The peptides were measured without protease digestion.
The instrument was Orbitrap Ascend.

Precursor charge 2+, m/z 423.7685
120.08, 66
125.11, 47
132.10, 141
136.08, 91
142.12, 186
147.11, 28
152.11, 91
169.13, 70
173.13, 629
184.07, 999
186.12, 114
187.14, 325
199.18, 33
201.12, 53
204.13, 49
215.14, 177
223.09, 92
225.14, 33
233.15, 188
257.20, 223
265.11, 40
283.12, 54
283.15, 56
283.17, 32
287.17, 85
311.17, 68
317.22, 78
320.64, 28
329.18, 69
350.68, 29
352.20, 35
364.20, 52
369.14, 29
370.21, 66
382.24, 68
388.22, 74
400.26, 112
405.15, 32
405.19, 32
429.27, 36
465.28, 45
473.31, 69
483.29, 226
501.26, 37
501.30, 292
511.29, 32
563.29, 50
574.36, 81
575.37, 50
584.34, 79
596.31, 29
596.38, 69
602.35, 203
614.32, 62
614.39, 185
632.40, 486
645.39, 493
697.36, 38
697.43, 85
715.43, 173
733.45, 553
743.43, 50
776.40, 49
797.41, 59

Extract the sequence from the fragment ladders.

The precursor at m/z 423.7685, charge 2+, has a neutral mass of 845.522 Da.

With water plus a proton (19.018) as the starting point, the y ladder from the C-terminus reads:
y1 132.10: +113.08 = L/I
y2 233.15: +101.05 = T
y ion 575.37: +342.22 = a gap, not read here
y ion 632.40: +57.03 = G
y ion 733.45: +101.05 = T
From: last y ion; to: whole peptide (MH+); difference: 113.08 = L/I

With a proton (1.007) as the starting point, the b ladder from the N-terminus reads:
b2 215.14: +214.13 = possibly L/I + T (order not shown)
b4 400.26: +185.12 = possibly G + K (order not shown)
b5 501.30: +101.04 = T
b6 614.39: +113.09 = L/I
b7 715.43: +101.04 = T
Whole peptide (MH+, less water) minus the last b ion: 113.09 = L/I

b 400.26 plus y 575.37 differs from the neutral mass plus two protons by 128.09 = K

The peptide matched here is LTGKTITL; its mass is calculated as 845.522 Da. Telling L from I takes more than these masses.

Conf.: 99%
Assignments: 132.10 is y(1), 187.14 is a(2), 215.14 is b(2), 233.15 is y(2), 287.17 is internal TGK, 382.24 is b(4)-H2O, 388.22 is internal TGKT, 400.26 is b(4), 429.27 is y(4)-H2O, 473.31 is a(5), 483.29 is b(5)-H2O, 501.30 is b(5), 575.37 is y(5), 596.38 is b(6)-H2O, 614.39 is b(6), 632.40 is y(6), 697.43 is b(7)-H2O, 715.43 is b(7), 733.45 is y(7)